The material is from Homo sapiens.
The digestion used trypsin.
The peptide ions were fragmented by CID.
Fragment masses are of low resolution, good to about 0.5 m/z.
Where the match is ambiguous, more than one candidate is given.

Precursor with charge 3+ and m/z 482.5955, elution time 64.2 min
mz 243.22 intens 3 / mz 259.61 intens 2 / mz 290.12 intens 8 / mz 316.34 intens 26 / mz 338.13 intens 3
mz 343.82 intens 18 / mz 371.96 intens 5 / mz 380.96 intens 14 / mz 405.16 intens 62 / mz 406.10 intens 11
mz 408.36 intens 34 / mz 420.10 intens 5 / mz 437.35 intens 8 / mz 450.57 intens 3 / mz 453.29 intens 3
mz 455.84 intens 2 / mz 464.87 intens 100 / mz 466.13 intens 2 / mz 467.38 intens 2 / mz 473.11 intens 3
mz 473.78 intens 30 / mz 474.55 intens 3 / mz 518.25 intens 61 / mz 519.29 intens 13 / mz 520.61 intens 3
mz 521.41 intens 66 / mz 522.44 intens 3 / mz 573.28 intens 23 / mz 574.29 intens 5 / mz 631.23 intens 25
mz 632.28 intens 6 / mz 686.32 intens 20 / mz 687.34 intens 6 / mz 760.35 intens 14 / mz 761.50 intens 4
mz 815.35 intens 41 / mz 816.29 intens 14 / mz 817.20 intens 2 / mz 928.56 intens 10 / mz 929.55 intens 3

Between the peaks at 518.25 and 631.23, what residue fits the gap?
The match is leucine or isoleucine (L/I): gap 112.98, residue mass 113.08.

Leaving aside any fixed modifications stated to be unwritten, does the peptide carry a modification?
Yes. What should be reported: a TMT 6/10/11-plex tag on the N-terminus.

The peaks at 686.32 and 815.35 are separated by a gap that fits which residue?
The spacing comes out at 129.03. That corresponds to glutamate (E), residue mass 129.04.

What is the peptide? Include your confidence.
1. [TMT6plex]-DDILEILDDR (prob. 99%)

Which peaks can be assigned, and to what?
259.61 (y4^2); 290.12 (y2); 316.34 (y5^2); 343.82 (b4^2); 380.96 (y6^2); 405.16 (y3); 406.10 (y3 iso1); 408.36 (b5^2); 437.35 (y7^2); 464.87 (b6^2); 518.25 (y4); 519.29 (y4 iso1); 521.41 (b7^2); 573.28 (b3); 574.29 (b3 iso1); 631.23 (y5); 632.28 (y5 iso1); 686.32 (b4); 687.34 (b4 iso1); 760.35 (y6); 761.50 (y6 iso1); 815.35 (b5); 816.29 (b5 iso1); 928.56 (b6); 929.55 (b6 iso1)

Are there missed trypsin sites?
No missed sites.

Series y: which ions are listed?
y2, y3, y4, y5, y6 and y7.

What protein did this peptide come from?
Epidermal growth factor receptor kinase substrate 8 (EPS8, Q12929), residues 555 to 564.